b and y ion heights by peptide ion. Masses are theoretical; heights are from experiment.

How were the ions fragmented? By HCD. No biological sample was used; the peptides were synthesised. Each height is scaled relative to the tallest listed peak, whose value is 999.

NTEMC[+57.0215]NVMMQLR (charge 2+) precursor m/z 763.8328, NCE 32
175.1190(370) y1
216.0979(999) b2
288.2030(148) y2
345.1405(323) b3
416.2616(158) y3
476.1810(89) b4
526.2459(107) y8^2
547.3021(309) y4
591.7662(24) y9^2
678.3426(892) y5
750.2545(35) b6
777.4109(277) y6
891.4539(615) y7
1051.4845(819) y8
1182.5250(566) y9
1311.5676(268) y10

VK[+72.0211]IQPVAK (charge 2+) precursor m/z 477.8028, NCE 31
147.1128(557) y1
218.1499(542) y2
300.1918(731) b2
317.2183(44) y3
319.6972(15) b5^2
328.2105(10) y6^2
369.2314(7) b6^2
413.2758(106) b3
414.2711(999) y4
428.2686(264) y7^2
541.3344(99) b4
542.3297(128) y5
638.3872(47) b5
655.4138(892) y6
737.4556(2) b6
808.4927(5) b7
855.5298(269) y7

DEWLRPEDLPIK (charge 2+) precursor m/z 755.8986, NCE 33
147.1128(232) y1
245.0768(38) b2
260.1969(63) y2
357.2496(299) y3
431.1561(55) b3
470.3337(241) y4
521.2354(28) b8^2
544.2402(17) b4
577.7775(60) b9^2
585.3607(18) y5
626.3038(25) b10^2
633.8639(48) y10^2
698.3852(80) y11^2
700.3413(78) b5
797.3940(50) b6
811.4560(66) y7
926.4366(81) b7
967.5571(28) y8
1041.4636(999) b8
1080.6411(29) y9
1154.5476(652) b9
1251.6005(8) b10
1266.7205(11) y10
1364.6844(139) b11

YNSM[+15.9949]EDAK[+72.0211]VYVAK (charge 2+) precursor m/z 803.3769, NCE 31
147.1128(488) y1
218.1499(999) y2
278.1135(680) b2
317.2183(350) y3
365.1456(124) b3
480.2816(617) y4
512.1810(64) b4
514.2055(30) b8^2
547.7900(53) y9^2
579.3501(375) y5
621.3077(38) y10^2
641.2236(47) b5
664.8237(71) y11^2
730.3241(7) b12^2
756.2505(42) b6
779.4662(316) y6
827.2876(86) b7
850.5033(242) y7
965.5302(463) y8
1027.4037(79) b8
1094.5729(683) y9
1126.4722(42) b9
1241.6083(69) y10
1328.6403(120) y11
1442.6832(11) y12
1459.6410(5) b12

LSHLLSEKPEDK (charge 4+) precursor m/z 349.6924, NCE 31
147.1128(371) y1
169.5948(12) b3^2
201.1234(112) b2
206.1149(6) y5^3
244.6212(164) y4^2
262.1397(352) y2
278.1397(4) y7^3
308.6687(41) y5^2
326.1949(33) b6^2
338.1823(480) b3
391.1823(49) y3
399.2154(105) y10^3
416.7060(186) y7^2
428.2261(999) y11^3
451.2664(281) b4
473.2480(108) y8^2
488.2351(536) y4
529.7900(121) y9^2
564.3504(126) b5
598.3195(40) y10^2
616.3301(114) y5
651.3824(18) b6
745.3727(9) y6
832.4047(95) y7
945.4888(5) y8

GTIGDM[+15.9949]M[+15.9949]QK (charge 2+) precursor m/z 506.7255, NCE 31
147.1128(70) y1
159.0764(304) b2
272.1605(44) b3
275.1714(56) y2
329.1819(22) b4
342.6382(19) y5^2
371.1489(34) y6^2
422.2068(97) y3
427.6910(233) y7^2
478.2148(31) y8^2
569.2422(153) y4
684.2691(149) y5
741.2906(999) y6
854.3746(222) y7
866.3383(59) b8

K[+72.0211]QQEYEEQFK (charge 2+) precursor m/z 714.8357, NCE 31
147.1128(250) y1
294.1812(317) y2
329.1819(999) b2
422.1978(44) y6^2
422.2398(203) y3
439.6982(2) b6^2
457.2405(229) b3
504.2195(33) b7^2
550.7484(15) y8^2
551.2824(381) y4
586.2831(69) b4
614.7776(10) y9^2
641.7830(3) b9^2
680.3250(313) y5
749.3464(58) b5
843.3883(385) y6
878.3890(30) b6
972.4309(419) y7
1007.4316(21) b7
1100.4895(575) y8
1135.4902(12) b8
1228.5481(141) y9

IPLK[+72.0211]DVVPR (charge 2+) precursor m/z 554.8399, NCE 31
175.1190(349) y1
211.1441(586) b2
272.1717(619) y2
324.2282(78) b3
371.2401(209) y3
419.2577(39) b7^2
449.7715(71) y7^2
470.3085(358) y4
498.2979(999) y8^2
524.3442(54) b4
585.3355(458) y5
738.4396(16) b6
785.4516(465) y6
898.5356(245) y7
995.5884(96) y8

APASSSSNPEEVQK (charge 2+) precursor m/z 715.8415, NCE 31
147.1128(600) y1
169.0972(999) b2
240.1343(551) b3
275.1714(906) y2
327.1663(280) b4
374.2398(291) y3
414.1983(71) b5
422.2140(24) y7^2
465.7300(13) y8^2
501.2303(54) b6
503.2824(138) y4
588.2624(29) b7
596.2780(5) y11^2
631.7966(38) y12^2
632.3250(21) y5
680.3230(742) y13^2
702.3053(113) b8
729.3777(719) y6
799.3581(11) b9
843.4207(205) y7
928.4007(120) b10
930.4527(370) y8
1017.4847(244) y9
1057.4432(100) b11
1104.5167(278) y10
1191.5488(417) y11
1262.5859(301) y12
1284.5702(20) b13

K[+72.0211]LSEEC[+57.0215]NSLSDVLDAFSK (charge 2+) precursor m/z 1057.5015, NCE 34
147.1128(605) y1
234.1448(596) y2
314.2074(816) b2
381.2133(428) y3
401.2395(999) b3
452.2504(602) y4
567.2773(462) y5
680.3614(239) y6
894.4567(309) y8
1133.5143(295) b9
1181.6049(355) y11

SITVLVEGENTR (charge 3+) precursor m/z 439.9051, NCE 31
175.1190(999) y1
201.1234(885) b2
276.1666(62) y2
288.6404(68) y5^2
302.1711(129) b3
353.1617(40) y6^2
390.2096(233) y3
401.2395(240) b4
514.3235(78) b5
576.2736(436) y5
613.3920(32) b6
705.3162(354) y6
804.3846(70) y7
917.4687(71) y8
928.4986(9) b9